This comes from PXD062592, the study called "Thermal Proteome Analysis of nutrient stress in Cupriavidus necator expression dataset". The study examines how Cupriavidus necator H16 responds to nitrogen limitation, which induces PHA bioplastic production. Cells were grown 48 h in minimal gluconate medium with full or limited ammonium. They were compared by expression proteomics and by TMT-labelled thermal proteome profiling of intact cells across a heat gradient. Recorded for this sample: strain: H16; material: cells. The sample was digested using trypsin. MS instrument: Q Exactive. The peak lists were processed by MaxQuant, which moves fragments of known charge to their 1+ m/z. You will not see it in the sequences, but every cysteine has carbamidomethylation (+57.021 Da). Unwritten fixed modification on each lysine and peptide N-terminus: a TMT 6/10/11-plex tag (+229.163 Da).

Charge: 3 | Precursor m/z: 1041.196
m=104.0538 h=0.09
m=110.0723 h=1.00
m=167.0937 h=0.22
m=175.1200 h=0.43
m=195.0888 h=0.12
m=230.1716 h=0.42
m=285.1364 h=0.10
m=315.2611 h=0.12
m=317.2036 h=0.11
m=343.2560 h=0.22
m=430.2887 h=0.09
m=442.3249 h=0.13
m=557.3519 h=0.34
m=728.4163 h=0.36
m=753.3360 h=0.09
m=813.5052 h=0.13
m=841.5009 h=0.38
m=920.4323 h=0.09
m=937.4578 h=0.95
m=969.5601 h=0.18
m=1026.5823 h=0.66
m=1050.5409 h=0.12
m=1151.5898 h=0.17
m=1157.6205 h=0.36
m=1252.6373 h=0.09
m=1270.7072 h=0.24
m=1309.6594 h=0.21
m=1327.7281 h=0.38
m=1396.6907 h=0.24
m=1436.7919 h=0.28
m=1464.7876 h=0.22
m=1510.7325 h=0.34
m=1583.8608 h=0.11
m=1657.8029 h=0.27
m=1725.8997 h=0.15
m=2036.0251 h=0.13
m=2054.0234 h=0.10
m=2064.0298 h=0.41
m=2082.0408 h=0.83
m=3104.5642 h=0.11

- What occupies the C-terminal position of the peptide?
  Arginine, R.

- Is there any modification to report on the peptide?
  None to report.

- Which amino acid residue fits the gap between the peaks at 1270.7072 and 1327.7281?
  The two peaks differ by 57.0209; this matches glycine (G), residue mass 57.0215.

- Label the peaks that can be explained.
  Imm-M = 104.0538 | Imm-H = 110.0723 | internal GH-CO = 167.0937 | y1 = 175.1200 | internal GH = 195.0888 | tag ion = 230.1716 | internal HF = 285.1364 | a1 = 315.2611 | b1 = 343.2560 | b2 = 442.3249 | b3 = 557.3519 | b5 = 728.4163 | a6 = 813.5052 | b6 = 841.5009 | y8-NH3 = 920.4323 | y8 = 937.4578 | b7 = 969.5601 | b8 = 1026.5823 | y9 = 1050.5409 | y10 = 1151.5898 | b9 = 1157.6205 | y11 = 1252.6373 | b10 = 1270.7072 | y12 = 1309.6594 | b11 = 1327.7281 | y13 = 1396.6907 | a12 = 1436.7919 | b12 = 1464.7876 | y14 = 1510.7325 | y15 = 1657.8029 | b14 = 1725.8997 | b18-H2O = 2054.0234

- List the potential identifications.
  - LVDNGIQGMLGHFNSGTTIPASMVYNR - 0.99

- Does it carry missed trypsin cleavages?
  No, none.

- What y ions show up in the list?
  y1, y8, y9, y10, y11, y12, y13, y14 and y15.

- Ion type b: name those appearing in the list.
  b1, b2, b3, b5, b6, b7, b8, b9, b10, b11, b12 and b14.

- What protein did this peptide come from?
  ABC-type transporter, periplasmic component: HAAT family (H16_A3630, Q0K5N4), residues 97 to 123.